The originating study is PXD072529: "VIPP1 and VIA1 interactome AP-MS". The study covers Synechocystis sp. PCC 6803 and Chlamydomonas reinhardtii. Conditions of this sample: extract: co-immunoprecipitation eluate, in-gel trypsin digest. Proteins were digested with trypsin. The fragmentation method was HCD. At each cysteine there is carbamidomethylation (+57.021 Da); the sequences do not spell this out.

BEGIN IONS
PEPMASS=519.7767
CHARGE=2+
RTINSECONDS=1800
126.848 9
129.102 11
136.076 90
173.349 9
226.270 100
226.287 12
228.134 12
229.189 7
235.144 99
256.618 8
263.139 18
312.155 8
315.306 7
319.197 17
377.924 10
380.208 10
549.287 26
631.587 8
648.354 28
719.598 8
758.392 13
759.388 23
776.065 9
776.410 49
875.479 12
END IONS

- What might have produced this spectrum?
  YVQVTETAK
Reliability: 0.99

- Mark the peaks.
  129.102 = y1-H2O, 136.076 = immonium Y, 228.134 = internal VQ, 235.144 = a2, 263.139 = b2, 319.197 = y3, 549.287 = y5, 648.354 = y6, 758.392 = y7-H2O, 759.388 = y7-NH3, 776.410 = y7, 875.479 = y8

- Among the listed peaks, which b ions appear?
  b2.

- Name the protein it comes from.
  Clathrin heavy chain (CHLRE_02g101400v5, A0A2K3E2B8, Chlamydomonas reinhardtii), residues 1148 to 1156.